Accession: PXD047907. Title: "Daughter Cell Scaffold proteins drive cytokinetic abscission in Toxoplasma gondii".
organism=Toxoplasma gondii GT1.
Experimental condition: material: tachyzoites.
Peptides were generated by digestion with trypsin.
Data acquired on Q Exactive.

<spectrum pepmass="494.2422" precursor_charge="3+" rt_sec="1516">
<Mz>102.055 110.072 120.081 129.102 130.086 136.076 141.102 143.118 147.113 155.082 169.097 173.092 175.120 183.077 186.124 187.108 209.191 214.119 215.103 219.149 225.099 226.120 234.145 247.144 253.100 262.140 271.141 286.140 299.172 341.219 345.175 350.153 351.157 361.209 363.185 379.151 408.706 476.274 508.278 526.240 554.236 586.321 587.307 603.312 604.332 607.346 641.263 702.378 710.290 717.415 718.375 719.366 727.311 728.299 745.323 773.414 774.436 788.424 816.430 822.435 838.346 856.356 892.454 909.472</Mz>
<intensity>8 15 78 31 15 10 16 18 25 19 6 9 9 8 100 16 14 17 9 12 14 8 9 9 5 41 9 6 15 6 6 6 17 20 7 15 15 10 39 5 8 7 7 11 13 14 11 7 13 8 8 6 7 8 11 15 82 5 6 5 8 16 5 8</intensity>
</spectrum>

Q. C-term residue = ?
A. Lysine [K].

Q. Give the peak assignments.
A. 147.113 = y1; 262.140 = y2; 361.209 = y3; 508.278 = y4; 607.346 = y5; 822.435 = y7; 909.472 = y8; 129.102 = y1-H2O; 130.086 = y1-NH3; 718.375 = y6-NH3; 892.454 = y8-NH3; 183.077 = b2-H2O; 554.236 = b5-H2O; 641.263 = b6-H2O; 728.299 = b7-H2O; 856.356 = b8-H2O; 102.055 = a1; 173.092 = a2; 110.072 = immonium H; 120.081 = immonium F

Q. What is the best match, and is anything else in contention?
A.
1. EAFSHSSQVFVDK	0.99

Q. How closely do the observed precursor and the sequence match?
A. Compared with the calculated m/z (494.2404), the error amounts to +3.6 ppm.

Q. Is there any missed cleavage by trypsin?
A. None.

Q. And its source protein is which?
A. Carbamoylphosphate synthetase (TGGT1_215260, S7UPU1), residues 669 to 681.